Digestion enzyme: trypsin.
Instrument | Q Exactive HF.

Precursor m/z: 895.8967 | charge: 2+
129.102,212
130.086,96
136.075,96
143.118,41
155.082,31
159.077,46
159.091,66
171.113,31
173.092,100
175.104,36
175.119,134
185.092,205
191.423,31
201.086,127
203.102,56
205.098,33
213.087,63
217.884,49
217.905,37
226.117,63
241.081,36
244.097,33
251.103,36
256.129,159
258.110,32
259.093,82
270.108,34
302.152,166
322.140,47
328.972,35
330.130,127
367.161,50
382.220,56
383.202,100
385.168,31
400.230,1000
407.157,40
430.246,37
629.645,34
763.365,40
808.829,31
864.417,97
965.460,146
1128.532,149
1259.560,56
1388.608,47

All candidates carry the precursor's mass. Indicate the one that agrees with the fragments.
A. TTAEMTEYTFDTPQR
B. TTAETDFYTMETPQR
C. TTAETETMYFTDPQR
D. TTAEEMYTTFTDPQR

(D)

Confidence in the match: secure
Fragment matches:
  136.08 immonium Y
  155.08 int. TA-18
  173.09 int. TA
  175.12 y1
  185.09 b2-18
  201.09 int. AE
  203.10 b2
  213.09 int. DP
  226.12 int. PQ
  241.08 int. EE-18
  256.13 b3-18
  259.09 int. EE
  330.13 int. AEE
  382.22 y3-18
  383.20 y3-17
  385.17 b4-18
  400.23 y3
  763.37 y6
  864.42 y7
  965.46 y8
  1128.53 y9
  1259.56 y10
  1388.61 y11